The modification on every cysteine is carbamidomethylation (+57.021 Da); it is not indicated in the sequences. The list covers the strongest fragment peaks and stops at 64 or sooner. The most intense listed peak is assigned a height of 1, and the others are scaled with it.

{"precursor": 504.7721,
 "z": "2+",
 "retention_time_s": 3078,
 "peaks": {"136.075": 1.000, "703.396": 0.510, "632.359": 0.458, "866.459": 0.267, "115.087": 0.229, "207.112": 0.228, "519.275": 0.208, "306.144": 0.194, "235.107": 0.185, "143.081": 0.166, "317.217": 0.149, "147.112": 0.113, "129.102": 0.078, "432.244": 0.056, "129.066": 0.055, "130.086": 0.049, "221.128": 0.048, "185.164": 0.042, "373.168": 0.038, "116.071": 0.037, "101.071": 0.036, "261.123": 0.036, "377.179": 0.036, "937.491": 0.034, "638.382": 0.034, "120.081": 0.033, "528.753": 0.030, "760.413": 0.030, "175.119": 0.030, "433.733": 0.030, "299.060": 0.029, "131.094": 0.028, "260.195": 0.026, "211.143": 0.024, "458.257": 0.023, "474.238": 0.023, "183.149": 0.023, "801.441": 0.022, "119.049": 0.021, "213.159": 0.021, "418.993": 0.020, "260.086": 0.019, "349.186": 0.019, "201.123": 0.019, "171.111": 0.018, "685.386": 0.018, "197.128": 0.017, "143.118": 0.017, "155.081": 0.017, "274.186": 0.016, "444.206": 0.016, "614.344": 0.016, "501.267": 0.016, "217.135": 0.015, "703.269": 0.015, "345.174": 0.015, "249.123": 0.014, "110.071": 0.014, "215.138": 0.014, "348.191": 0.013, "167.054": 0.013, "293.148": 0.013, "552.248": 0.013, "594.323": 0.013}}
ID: AAYALSN(+0.98)GLK (confident)
Modified residues: deamidation on N7; Elemental formula: C45H73N11O15; Calculated mass: 1007.5288 Da; Precursor mass error: +0.9 ppm; Explained intensity: 83%; Bond coverage: 9 of 9; Neutral mass: 1007.530 Da; Residues whose order the peaks leave open: none
Identified fragments: a2 115.087; y1-H2O 129.102; y1-NH3 130.086; imm(Y) 136.075; b2 143.081; internal GL-CO 143.118; y1 147.112; internal GL 171.111; internal LS 201.123; internal AY-CO 207.112; internal AY 235.107; internal SN(+0.98)G 260.086; y2 260.195; b3 306.144; y3 317.217; internal YAL 348.191; a4 349.186; internal LSN(+0.98)G 373.168; b4 377.179; y4 432.244; y8++ 433.733; y5-H2O 501.267; y5 519.275; y6-H2O 614.344; y6 632.359; y7-H2O 685.386; y7 703.396; y8 866.459; y9 937.491

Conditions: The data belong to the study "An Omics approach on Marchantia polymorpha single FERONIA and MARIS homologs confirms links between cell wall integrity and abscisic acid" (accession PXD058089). Species sampled: Marchantia polymorpha. Sample details: run type: fraction series; material: thallus with rhizoids; pooled conditions: Tak-1, Tak-2, Mpfer-1, Mpmri-1; extract: strong cation exchange fractionation; fraction: SCX fraction 5. The peptides result from digestion with trypsin. How were the spectra acquired? On Q Exactive Plus, using HCD.